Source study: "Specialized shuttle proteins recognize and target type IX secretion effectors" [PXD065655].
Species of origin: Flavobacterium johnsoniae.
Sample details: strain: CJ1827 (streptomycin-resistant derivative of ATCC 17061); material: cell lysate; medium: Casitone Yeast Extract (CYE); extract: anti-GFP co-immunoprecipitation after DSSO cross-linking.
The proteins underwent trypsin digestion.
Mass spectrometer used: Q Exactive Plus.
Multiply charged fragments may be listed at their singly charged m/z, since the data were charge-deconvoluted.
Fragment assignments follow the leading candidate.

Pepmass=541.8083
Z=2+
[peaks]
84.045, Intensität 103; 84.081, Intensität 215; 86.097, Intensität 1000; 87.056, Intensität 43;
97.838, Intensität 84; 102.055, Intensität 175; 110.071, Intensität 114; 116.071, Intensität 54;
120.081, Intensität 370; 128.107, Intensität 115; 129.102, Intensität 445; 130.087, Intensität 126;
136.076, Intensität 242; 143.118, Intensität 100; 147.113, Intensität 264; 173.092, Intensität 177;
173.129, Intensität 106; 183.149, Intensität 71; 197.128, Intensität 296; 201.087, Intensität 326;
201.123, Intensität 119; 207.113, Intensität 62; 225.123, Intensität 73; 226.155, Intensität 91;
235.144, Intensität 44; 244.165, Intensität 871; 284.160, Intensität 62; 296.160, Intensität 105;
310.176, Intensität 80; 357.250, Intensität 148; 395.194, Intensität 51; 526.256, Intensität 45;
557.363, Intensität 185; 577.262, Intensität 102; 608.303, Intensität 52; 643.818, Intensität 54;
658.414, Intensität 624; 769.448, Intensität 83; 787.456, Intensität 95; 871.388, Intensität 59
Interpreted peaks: 147.113 -> y1 +K; 244.165 -> y2 +P; 357.250 -> y3 +L; 557.363 -> y5 +SI; 658.414 -> y6 +T; 787.456 -> y7 +E; 225.123 -> b2 +[Gln->pyro-Glu]-QI; 296.160 -> b3 +A; 526.256 -> b5 +ET; 129.102 -> y1-H2O; 130.087 -> y1-NH3; 226.155 -> y2-H2O; 769.448 -> y7-H2O; 207.113 -> b2-H2O; 84.045 -> a1; 197.128 -> a2; 173.092 -> int(AE-CO); 173.129 -> int(SI-CO); 201.087 -> int(AE); 201.123 -> int(SI); 84.081 -> immonium K-NH3; 86.097 -> immonium L/I; 102.055 -> immonium E
Candidates:
#1 [Gln->pyro-Glu]-QIAETSILPK: 99%
Modified residues: cyclisation to pyroglutamate on the N-terminus; Error: +0.1 ppm; Matched intensity: 77%; Taxon: Flavobacterium johnsoniae; Precursor neutral mass: 1081.602 Da; Stretches of unproven order: Q1-I2, S6-I7